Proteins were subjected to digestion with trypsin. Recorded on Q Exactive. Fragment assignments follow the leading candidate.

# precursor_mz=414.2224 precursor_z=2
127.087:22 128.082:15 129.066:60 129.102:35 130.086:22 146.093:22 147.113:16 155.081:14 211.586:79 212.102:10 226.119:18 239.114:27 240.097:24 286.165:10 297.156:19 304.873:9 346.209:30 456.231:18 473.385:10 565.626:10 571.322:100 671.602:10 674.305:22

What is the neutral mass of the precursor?
Evaluating 2 × (m/z − 1.00728) gives 826.430 Da.

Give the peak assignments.
y1-H2O at 129.102 | y1-NH3 at 130.086 | y1 at 147.113 | b2-H2O at 239.114 | b2-NH3 at 240.097 | y5++ at 286.165 | internal PQA at 297.156 | y3 at 346.209 | y5 at 571.322

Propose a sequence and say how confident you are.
{"QQPQAQK": "fairly high"}

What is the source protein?
Dihydrolipoyllysine-residue succinyltransferase component of 2-oxoglutarate dehydrogenase complex (odhB, P16263), residues 172 to 178.

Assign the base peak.
The annotation at m/z 571.322 is y5, which stands for the last 5 residues (PQAQK), charge 1+.

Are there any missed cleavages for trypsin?
Zero missed sites.

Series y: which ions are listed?
y1, y3 and y5.